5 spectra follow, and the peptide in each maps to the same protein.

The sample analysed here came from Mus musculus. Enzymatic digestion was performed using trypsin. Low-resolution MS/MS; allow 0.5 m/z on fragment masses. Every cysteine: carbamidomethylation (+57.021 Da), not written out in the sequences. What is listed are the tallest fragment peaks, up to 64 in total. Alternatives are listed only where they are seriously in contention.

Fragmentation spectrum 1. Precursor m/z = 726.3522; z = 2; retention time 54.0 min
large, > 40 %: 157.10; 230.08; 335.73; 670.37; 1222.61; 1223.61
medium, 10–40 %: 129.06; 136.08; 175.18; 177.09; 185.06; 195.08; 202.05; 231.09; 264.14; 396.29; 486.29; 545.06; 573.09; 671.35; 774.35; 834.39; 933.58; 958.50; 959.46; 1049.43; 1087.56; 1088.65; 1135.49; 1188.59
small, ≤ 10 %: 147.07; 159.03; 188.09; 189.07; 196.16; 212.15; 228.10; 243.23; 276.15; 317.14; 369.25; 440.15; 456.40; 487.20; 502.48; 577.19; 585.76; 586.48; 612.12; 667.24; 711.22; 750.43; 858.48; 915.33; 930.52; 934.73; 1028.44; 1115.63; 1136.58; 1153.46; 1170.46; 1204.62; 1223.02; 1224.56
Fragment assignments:
177.09: y2
264.14: y3
834.39: y8
933.58: y9
1135.49: y11
1222.61: y12
230.08: b2
317.14: b3
774.35: b7
958.50: b9
1087.56: b10
1188.59: b11
1204.62: y12-H2O
212.15: b2-H2O
1170.46: b11-H2O
202.05: a2
930.52: a9
934.73: y9+i
1088.65: b10+i
1136.58: y11+i
Candidate peptides:
1. TQSSDVRALETSSA: 99%

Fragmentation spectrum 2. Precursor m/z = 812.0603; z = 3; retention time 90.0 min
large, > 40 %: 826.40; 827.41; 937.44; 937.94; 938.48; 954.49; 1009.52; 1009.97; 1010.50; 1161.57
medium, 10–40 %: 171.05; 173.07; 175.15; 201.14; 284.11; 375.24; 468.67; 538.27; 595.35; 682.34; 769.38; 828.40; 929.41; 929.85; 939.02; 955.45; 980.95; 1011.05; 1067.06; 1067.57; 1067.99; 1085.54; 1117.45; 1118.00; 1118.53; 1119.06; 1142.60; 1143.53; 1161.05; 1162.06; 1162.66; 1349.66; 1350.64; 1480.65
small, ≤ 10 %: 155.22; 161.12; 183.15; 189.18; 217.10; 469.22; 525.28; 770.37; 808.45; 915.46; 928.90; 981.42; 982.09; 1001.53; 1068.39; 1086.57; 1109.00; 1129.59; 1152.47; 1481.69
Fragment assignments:
175.15: y1
375.24: y3
538.27: y4
595.35: y5
682.34: y6
769.38: y7
826.40: y8
954.49: y9
1085.54: y10
1142.60: y11
937.44: y17²⁺
980.95: y18²⁺
1009.97: y19²⁺
1067.06: y20²⁺
1118.00: y21²⁺
1161.05: y22²⁺
201.14: b2
915.46: b9
1129.59: b11
1349.66: b13
1480.65: b14
808.45: y8-H2O
183.15: b2-H2O
284.11: b3-H2O
173.07: a2
770.37: y7+i
827.41: y8+i
955.45: y9+i
1086.57: y10+i
1350.64: b13+i
1481.69: b14+i
Candidate peptides:
1. LSTDGSPTRITYGMQGSSGYSLR: 99%

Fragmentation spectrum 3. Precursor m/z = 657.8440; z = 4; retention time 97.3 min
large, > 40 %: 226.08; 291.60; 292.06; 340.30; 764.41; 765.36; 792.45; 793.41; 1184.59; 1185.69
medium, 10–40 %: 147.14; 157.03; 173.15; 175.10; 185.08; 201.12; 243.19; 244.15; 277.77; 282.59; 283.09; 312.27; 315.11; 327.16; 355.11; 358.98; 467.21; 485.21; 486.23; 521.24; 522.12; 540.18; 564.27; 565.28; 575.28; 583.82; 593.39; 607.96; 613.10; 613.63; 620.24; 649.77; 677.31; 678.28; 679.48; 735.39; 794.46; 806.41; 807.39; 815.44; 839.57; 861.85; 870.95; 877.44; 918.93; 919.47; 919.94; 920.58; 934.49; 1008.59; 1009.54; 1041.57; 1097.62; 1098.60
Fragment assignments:
147.14: y1
564.27: y4
677.31: y5
877.44: y7
1097.62: y9
1184.59: y10
806.41: y14²⁺
918.93: y16²⁺
613.10: y16³⁺
485.21: b5
243.19: b5²⁺
291.60: b6²⁺
340.30: b7²⁺
792.45: b8
919.94: b18²⁺
467.21: b5-H2O
764.41: a8
282.59: y4²⁺ or b6-H2O²⁺
486.23: b5+i
678.28: y5+i
793.41: b8+i
1098.60: y9+i
1185.69: y10+i
Candidate peptides:
1. SGRPSPPIPQENAISGYSLLTCRK: 99%

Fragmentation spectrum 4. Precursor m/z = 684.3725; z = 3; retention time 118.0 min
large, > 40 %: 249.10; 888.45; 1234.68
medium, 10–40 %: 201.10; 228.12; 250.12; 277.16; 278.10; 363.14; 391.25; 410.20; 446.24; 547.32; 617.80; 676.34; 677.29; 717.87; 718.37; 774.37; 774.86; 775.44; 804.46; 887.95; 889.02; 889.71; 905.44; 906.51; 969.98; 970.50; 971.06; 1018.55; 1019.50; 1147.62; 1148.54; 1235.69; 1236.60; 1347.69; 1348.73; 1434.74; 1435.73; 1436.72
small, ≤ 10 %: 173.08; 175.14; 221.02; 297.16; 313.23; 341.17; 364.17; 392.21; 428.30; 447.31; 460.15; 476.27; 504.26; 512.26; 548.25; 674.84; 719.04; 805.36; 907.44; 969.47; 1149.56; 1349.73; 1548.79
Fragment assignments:
175.14: y1
446.24: y4
547.32: y5
676.34: y6
804.46: y7
905.44: y8
1018.55: y9
1147.62: y10
1234.68: y11
617.80: y11²⁺
1347.69: y12
674.84: y12²⁺
1434.74: y13
718.37: y13²⁺
774.86: y14²⁺
887.95: y17²⁺
969.98: y18²⁺
277.16: b2
391.25: b4
504.26: b5
428.30: y4-H2O
249.10: a2
476.27: a5
392.21: b4+i
447.31: y4+i
548.25: y5+i
677.29: y6+i
805.36: y7+i
906.51: y8+i
1019.50: y9+i
1148.54: y10+i
1235.69: y11+i
1348.73: y12+i
Candidate peptides:
1. IYGGILSLSEITKETPSSR: 99%

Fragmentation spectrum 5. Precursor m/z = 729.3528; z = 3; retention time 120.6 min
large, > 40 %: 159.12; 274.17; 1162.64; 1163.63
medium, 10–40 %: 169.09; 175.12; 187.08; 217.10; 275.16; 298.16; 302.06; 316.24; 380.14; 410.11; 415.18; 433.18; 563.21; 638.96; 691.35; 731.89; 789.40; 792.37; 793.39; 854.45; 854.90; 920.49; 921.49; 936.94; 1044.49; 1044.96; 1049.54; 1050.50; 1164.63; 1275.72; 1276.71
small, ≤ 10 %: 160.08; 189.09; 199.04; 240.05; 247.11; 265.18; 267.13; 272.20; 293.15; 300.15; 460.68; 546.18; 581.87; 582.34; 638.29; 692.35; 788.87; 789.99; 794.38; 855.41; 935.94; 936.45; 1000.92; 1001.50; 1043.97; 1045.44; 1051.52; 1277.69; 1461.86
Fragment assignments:
175.12: y1
274.17: y2
563.21: y5
691.35: y6
792.37: y7
920.49: y8
460.68: y8²⁺
1049.54: y9
1162.64: y10
581.87: y10²⁺
1275.72: y11
638.29: y11²⁺
1461.86: y12
789.40: y13²⁺
854.90: y14²⁺
936.45: y15²⁺
1000.92: y16²⁺
1044.49: y17²⁺
187.08: b2
316.24: b3
546.18: y5-NH3
169.09: b2-H2O
298.16: b3-H2O
159.12: immonium W
793.39: y7+i
921.49: y8+i
1050.50: y9+i
1163.63: y10+i
1276.71: y11+i
Candidate peptides:
1. VSEYMDWILEKTQSSDVR: 99%

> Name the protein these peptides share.
Plasma kallikrein (Klkb1, P26262).

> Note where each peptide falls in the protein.
SGRPSPPIPQENAISGYSLLTCRK (263-286), LSTDGSPTRITYGMQGSSGYSLR (351-373), IYGGILSLSEITKETPSSR (447-465), VSEYMDWILEKTQSSDVR (614-631), TQSSDVRALETSSA (625-638).

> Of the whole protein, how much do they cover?
91 out of 638 residues (14%).